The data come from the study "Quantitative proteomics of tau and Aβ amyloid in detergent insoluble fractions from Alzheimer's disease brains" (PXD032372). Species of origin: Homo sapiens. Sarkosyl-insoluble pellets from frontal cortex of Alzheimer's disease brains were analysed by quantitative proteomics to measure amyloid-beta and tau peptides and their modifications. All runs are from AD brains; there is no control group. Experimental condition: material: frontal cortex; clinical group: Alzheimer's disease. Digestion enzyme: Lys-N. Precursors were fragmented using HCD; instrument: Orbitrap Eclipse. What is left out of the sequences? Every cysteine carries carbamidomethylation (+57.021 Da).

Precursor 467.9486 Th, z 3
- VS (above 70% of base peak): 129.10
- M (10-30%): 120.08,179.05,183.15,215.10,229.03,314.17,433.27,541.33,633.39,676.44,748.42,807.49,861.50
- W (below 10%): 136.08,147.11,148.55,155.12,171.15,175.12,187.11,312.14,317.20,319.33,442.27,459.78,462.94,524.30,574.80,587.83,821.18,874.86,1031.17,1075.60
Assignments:
y7 748.42
b5 541.33
y8 861.50
y4 433.27
internal VVD 314.17
y6 633.39
y2-17 187.11
b5-17 524.30
y6^2 317.20
y11^2 587.83
y10 1075.60
b3-18^2 155.12
b4 442.27
Peptide candidates:
#1 KVVDVLDSIKTKG (confidence 99%)
Elemental formula: C62H112N16O20 | Error: +0.1 ppm | Bonds covered: 7 of 12 | Source protein: Carbonic anhydrase 2 (CA2, P00918) | Residues: 158-170 | Protein's organism: Homo sapiens | Order not fixed by the main ion series: K1-V2, S8-I9, K10-G13